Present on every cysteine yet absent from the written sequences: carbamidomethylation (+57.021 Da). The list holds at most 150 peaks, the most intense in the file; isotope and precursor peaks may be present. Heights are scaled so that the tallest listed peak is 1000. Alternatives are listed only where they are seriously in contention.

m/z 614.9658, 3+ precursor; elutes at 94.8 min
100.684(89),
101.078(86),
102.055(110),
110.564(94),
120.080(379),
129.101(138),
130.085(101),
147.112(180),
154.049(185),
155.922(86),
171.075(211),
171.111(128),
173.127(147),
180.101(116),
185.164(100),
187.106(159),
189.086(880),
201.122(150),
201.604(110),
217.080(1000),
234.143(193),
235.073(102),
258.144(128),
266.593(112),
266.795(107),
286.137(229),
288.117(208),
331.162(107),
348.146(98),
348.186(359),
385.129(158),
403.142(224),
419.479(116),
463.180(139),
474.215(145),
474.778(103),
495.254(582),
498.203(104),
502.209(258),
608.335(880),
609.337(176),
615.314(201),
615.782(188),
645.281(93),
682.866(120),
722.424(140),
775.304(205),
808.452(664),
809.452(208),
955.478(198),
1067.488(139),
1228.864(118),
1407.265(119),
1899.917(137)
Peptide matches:
#1 SEADVASDLM[Oxidation]SILFNSK: firm
Theoretical neutral mass: 1841.8717 Da; Backbone bonds with an ion: 12 of 16; Protein match: Histidine--tRNA ligase, cytoplasmic (AXG93_3415s1320, A0A176WGV7); Residues: 252-268; Species: Marchantia polymorpha; Observed mass: 1841.876 Da; Order taken from the database: S1-E2, A6-D8, S11-I12
Assigned peaks: {"217.080": "b2", "608.335": "y5", "189.086": "a2", "808.452": "y7", "495.254": "y4", "120.080": "imm. F", "348.186": "y3", "502.209": "b5", "286.137": "internal-ADV", "403.142": "b4", "288.117": "b3", "809.452": "y7 iso1", "775.304": "b8", "955.478": "y8", "234.143": "y2", "147.112": "y1", "609.337": "y5 iso1", "385.129": "b4-H2O", "201.122": "internal-SI", "173.127": "internal-SI-CO", "474.215": "a5", "463.180": "internal-SDLM[Oxidation]", "129.101": "y1-H2O", "171.111": "internal-VA", "258.144": "internal-VAS", "102.055": "imm. E", "331.162": "y3-NH3", "235.073": "internal-M[Oxidation]S", "130.085": "y1-NH3"}

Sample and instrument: The sample is from Marchantia polymorpha. Digestion enzyme: trypsin. Instrument used: Q Exactive Plus. Fragmentation used: HCD.